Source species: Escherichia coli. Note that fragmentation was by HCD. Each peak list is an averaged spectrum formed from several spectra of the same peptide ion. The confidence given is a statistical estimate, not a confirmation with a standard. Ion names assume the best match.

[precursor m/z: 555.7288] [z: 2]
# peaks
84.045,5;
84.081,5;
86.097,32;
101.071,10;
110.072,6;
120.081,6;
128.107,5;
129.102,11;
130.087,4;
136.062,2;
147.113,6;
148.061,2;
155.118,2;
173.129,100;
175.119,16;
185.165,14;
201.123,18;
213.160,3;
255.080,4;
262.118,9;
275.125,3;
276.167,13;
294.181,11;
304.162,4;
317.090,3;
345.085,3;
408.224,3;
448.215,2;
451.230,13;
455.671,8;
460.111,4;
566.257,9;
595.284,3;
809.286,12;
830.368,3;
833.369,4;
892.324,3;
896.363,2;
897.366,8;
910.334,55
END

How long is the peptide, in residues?
The peptide is 8 residues long.

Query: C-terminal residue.
The residue is arginine (R).

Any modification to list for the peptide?
Yes. Reportable: phosphorylation on Y4.

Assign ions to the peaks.
y1 +R (175.119), y2 +E (304.162), y3 +F (451.230), y4 +D (566.257), y5 +Y[+79.9663] (809.286), y6 +T (910.334), y6^2 (455.671), b2 +TV (201.123), y6-H2O (892.324), a2 (173.129), int. TY[+79.9663]-CO (317.090), int. TY[+79.9663] (345.085), int. TY[+79.9663]D (460.111), E-H2O immonium (84.045), F immonium (120.081)

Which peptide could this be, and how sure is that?
TVTY[+79.9663]DFER - almost certain, 99%

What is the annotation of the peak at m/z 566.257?
m/z 566.257 is identified as y4, representing the last 4 residues (DFER), charge 1+.

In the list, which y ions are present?
y1, y2, y3, y4, y5 and y6.